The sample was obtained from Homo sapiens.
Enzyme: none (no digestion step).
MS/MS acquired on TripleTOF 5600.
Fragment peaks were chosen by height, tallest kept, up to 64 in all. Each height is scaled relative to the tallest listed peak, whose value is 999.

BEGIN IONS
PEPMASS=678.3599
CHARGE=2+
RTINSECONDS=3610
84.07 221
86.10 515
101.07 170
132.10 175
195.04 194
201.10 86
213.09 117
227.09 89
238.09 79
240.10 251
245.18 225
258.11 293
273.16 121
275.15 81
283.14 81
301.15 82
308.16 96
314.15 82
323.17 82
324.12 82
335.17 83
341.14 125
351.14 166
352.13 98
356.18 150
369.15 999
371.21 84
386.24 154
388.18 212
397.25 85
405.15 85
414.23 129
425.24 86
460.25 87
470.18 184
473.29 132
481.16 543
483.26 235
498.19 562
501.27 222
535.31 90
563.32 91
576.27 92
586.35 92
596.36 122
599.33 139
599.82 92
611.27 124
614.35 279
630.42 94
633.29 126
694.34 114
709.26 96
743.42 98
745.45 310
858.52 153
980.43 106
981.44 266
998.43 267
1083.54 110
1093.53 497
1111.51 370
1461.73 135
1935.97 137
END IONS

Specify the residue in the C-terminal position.
L/I = leucine or isoleucine.

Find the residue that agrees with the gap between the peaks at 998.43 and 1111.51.
Gap of 113.08 observed, consistent with residue mass 113.08 for leucine or isoleucine (L/I).

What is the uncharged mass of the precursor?
Neutral mass: 1354.705 Da; formula: (m/z − 1.00728) × 2.

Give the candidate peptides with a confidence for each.
[-17.0265]-QEQEIDGKSLLL (firm)

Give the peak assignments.
132.10 is y1, 630.42 is y6, 745.45 is y7, 858.52 is y8, 369.15 is b3, 498.19 is b4, 611.27 is b5, 998.43 is b9, 1111.51 is b10, 481.16 is b4-NH3, 709.26 is b6-NH3, 980.43 is b9-H2O, 1093.53 is b10-H2O, 341.14 is a3, 1083.54 is a10, 273.16 is int(GKS), 388.18 is int(DGKS), 101.07 is immonium Q

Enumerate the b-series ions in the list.
b3, b4, b5, b9 and b10.